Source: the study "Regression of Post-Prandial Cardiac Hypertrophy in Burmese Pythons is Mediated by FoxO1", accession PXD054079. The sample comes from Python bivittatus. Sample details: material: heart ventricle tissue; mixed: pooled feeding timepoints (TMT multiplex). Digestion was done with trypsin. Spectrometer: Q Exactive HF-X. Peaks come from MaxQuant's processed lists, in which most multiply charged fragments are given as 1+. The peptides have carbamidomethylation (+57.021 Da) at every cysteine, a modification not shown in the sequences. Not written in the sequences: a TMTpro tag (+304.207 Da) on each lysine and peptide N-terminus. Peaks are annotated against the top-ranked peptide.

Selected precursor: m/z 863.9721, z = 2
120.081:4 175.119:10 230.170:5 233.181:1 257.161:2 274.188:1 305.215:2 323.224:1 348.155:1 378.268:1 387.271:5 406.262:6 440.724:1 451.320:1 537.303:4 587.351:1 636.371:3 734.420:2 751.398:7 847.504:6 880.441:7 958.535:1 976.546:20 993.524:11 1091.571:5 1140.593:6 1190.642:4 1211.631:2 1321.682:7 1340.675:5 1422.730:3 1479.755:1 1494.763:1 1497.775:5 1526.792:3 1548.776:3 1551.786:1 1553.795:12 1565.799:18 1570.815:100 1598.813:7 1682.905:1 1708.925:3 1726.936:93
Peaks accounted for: y1 = 175.119, y2 = 274.188, y3 = 387.271, y5 = 587.351, y6 = 734.420, y7 = 847.504, y8 = 976.546, y9 = 1091.571, y10 = 1190.642, y11 = 1321.682, b1 = 406.262, b2 = 537.303, b3 = 636.371, b4 = 751.398, b5 = 880.441, b6 = 993.524, b7 = 1140.593, b8 = 1211.631, b9 = 1340.675, y2-17 = 257.161, y8-18 = 958.535, a1 = 378.268, parent = 1726.936, internal-FAE = 348.155, imm F = 120.081, intact tag = 305.215
Candidates, best first:
1) TMVDELFAEIVR, 0.99
Share of listed intensity explained: 56% | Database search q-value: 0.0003 | Neutral mass: 1725.930 Da